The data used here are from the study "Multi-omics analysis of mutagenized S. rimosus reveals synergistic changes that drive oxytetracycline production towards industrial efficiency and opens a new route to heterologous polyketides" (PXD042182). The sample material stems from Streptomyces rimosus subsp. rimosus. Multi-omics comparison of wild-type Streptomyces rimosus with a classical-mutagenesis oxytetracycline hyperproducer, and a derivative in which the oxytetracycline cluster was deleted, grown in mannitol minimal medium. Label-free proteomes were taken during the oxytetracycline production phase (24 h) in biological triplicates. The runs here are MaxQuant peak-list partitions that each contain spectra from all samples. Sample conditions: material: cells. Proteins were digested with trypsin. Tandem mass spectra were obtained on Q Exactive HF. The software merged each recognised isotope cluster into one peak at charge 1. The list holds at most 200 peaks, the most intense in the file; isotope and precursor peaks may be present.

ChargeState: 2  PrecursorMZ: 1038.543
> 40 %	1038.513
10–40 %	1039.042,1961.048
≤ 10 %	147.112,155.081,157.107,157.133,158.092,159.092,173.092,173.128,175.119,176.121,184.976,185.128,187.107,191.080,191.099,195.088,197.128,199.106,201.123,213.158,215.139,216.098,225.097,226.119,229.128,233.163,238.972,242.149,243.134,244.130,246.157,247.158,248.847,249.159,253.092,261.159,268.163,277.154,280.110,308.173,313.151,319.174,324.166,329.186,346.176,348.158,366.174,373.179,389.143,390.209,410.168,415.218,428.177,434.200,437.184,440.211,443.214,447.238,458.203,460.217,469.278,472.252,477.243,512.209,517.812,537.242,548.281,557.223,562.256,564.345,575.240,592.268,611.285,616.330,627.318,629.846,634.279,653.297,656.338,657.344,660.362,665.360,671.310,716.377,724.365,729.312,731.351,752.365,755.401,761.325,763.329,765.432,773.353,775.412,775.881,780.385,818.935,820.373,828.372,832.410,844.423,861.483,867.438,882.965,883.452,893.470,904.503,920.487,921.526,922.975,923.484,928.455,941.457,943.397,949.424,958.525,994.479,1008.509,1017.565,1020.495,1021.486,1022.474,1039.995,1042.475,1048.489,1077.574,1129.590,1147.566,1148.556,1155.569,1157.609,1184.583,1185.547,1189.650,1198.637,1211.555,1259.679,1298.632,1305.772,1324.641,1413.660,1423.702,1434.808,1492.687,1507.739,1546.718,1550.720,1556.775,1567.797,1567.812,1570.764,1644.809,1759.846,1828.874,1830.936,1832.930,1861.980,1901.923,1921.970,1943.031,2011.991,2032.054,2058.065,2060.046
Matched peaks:
155.081	int. PG
157.107	y1-H2O
158.092	y1-NH3
173.092	int. TA
175.119	y1
176.121	y1 13C
187.107	a2
197.128	int. VP
216.098	int. GAS
226.119	int. PGA
229.128	y2-NH3
246.157	y2
247.158	y2 13C
313.151	int. PGAS
428.177	int. PGASD
440.211	b5
472.252	y4
557.223	int. PGASDE
775.412	y14^2+
818.935	y15^2+
882.965	y17^2+
904.503	y8-NH3
921.526	y8
922.975	y18-NH3^2+
923.484	y18-NH3^2+ 13C
943.397	b10
1042.475	b11
1155.569	b12
1305.772	y12
1434.808	y13
1830.936	b18
1861.980	y18
1943.031	y19-H2O
1961.048	y19
Shortlist:
1) DVPGASDETAVLPPVRPEAR	0.99
Formula: C89H146N26O31 | Calculated mass: 2075.0647 Da | Share of listed intensity explained: 20% | Bonds covered: 13 of 19 | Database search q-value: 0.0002 | Source protein: Thymidylate kinase (tmk1, A0ABY3Z2K3) | Protein positions: 944-963 | Species: Streptomyces rimosus | Order taken from the database: G4-A5, T9-A10, P13-R16, P17-E18